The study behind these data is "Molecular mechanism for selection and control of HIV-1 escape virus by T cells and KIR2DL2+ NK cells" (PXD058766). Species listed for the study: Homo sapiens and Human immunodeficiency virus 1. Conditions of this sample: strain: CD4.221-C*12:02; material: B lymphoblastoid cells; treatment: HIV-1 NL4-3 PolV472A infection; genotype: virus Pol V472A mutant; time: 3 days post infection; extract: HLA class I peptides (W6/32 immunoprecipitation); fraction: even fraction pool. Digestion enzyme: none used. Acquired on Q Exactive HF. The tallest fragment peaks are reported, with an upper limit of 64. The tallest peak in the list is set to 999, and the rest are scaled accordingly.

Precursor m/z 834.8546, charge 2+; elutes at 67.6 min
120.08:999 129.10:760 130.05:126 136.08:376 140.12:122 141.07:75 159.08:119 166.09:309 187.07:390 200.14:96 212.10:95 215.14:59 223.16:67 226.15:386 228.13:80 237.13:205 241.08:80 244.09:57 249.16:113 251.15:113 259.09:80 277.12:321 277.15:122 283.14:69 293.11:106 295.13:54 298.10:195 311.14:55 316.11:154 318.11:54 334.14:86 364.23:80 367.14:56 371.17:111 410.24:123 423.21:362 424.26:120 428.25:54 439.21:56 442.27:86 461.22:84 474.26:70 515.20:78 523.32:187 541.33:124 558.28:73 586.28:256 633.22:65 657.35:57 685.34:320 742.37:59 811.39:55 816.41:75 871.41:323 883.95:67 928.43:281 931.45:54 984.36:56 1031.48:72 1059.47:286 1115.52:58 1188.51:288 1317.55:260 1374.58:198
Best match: VHWYVGEGMEEGEF (0.99)
Modifications: none
Monoisotopic mass: 1667.6926 Da
Bonds covered: 12 of 13
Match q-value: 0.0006
Precursor neutral mass: 1667.695 Da
Order not fixed by the main ion series: V1-H2
Peak identities: y1 at 166.09; y2 at 295.13; y9 at 984.36; b2 at 237.13; b3 at 423.21; b4 at 586.28; b5 at 685.34; b6 at 742.37; b7 at 871.41; b8 at 928.43; b9 at 1059.47; b10 at 1188.51; b11 at 1317.55; b12 at 1374.58; y2-H2O at 277.12; y3-H2O at 334.14; a4 at 558.28; a5 at 657.35; a9 at 1031.48; GE-CO internal at 159.08; GE internal at 187.07; EE-H2O internal at 241.08; GEG internal at 244.09; EE internal at 259.09; EEG-H2O internal at 298.10; EEG internal at 316.11; EGM internal at 318.11; F immonium at 120.08; Y immonium at 136.08